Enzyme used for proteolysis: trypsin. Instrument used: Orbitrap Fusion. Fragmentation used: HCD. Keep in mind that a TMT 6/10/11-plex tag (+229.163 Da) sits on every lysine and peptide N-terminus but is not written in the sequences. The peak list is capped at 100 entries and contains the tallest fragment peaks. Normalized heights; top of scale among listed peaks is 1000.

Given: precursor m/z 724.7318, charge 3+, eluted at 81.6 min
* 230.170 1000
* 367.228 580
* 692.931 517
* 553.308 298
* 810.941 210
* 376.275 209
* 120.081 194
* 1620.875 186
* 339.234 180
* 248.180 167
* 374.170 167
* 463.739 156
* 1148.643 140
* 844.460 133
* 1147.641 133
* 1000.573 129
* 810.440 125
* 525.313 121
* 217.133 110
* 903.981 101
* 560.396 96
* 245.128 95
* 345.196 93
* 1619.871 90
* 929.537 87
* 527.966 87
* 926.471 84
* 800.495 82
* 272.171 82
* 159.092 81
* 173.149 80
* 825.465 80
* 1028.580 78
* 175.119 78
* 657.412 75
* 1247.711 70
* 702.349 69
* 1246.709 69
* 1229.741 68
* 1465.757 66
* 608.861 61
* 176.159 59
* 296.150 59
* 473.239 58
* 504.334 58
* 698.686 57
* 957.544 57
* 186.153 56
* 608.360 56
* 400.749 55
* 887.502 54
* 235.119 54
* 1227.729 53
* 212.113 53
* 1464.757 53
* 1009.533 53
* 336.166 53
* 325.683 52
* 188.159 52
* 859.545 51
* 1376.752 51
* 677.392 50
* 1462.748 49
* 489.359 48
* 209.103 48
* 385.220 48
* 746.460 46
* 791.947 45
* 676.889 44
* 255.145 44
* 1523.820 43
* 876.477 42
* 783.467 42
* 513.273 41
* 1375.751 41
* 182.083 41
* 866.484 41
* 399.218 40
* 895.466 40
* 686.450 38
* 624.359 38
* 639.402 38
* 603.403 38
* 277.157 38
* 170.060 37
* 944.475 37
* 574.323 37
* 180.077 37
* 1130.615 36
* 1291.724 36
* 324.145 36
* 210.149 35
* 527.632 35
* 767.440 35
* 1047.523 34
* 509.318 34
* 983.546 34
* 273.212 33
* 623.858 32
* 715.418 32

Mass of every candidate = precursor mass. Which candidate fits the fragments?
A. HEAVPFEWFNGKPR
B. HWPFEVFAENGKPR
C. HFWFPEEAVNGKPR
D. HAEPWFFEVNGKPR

Candidate B, HWPFEVFAENGKPR.

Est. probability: 99%
Fragment ions:
mz,ion
175.119,y1
272.171,y2
686.450,y4
800.495,y5
400.749,y5^2+
929.537,y6
1000.573,y7
1147.641,y8
574.323,y8^2+
1246.709,y9
623.858,y9^2+
1375.751,y10
1619.871,y12
810.440,y12^2+
367.228,b1
553.308,b2
277.157,b2^2+
325.683,b3^2+
399.218,b4^2+
926.471,b5
463.739,b5^2+
513.273,b6^2+
255.145,y2-NH3
783.467,y5-NH3
983.546,y7-NH3
1130.615,y8-NH3
339.234,a1
525.313,a2
374.170,int PFE
473.239,int PFEV
120.081,immonium F
159.092,immonium W
230.170,cleaved tag
624.359,y9^2+ isotope
810.941,y12^2+ isotope
1148.643,y8 isotope
1247.711,y9 isotope
1376.752,y10 isotope